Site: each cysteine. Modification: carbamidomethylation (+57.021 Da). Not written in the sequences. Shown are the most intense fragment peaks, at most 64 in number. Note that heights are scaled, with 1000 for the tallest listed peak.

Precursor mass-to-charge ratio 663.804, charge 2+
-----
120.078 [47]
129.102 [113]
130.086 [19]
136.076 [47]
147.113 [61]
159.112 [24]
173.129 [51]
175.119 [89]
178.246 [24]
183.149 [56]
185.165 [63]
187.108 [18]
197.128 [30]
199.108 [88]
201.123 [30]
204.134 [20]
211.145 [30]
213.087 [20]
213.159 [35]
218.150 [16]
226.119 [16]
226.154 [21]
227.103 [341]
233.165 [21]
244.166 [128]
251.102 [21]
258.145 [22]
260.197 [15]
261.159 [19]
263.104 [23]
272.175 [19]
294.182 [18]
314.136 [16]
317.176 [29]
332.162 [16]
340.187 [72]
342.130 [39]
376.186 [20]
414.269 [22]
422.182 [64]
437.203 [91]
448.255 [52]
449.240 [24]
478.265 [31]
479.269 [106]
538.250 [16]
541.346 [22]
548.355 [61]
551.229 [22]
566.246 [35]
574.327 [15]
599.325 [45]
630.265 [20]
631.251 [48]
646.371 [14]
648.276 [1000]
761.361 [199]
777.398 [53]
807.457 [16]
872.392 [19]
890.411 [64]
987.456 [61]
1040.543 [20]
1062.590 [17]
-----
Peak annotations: 175.119 -> y1 +R, 422.182 -> y3 +SC, 551.229 -> y4 +E, 648.276 -> y5 +P, 761.361 -> y6 +L, 890.411 -> y7 +E, 987.456 -> y8 +P, 437.203 -> b4, 566.246 -> b5 +E, 630.265 -> y5-H2O, 631.251 -> y5-NH3, 872.392 -> y7-H2O, 197.128 -> a2, 538.250 -> a5, 183.149 -> int LP-CO, 199.108 -> int PE-CO, 211.145 -> int LP, 213.087 -> int DP, 227.103 -> int PE, 314.136 -> int PES, 340.187 -> int PEL, 342.130 -> int DPE
First choice: (pyro)-QLDPELPESCR
Match confidence: almost certain
Alternatives: nothing close
Theoretical neutral mass: 1325.5922 Da
Matched intensity: 62%
Backbone bonds with an ion: 7 of 10
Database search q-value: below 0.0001
Neutral mass: 1325.593 Da

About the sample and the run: The sample: organism: Cuerna striata; material: spermatostyles (pooled from several males); extract: SDS-PAGE gel slice, in-gel tryptic digest; fraction: gel slice 2. Cleaved with trypsin. The instrument in this experiment was Orbitrap Fusion Lumos.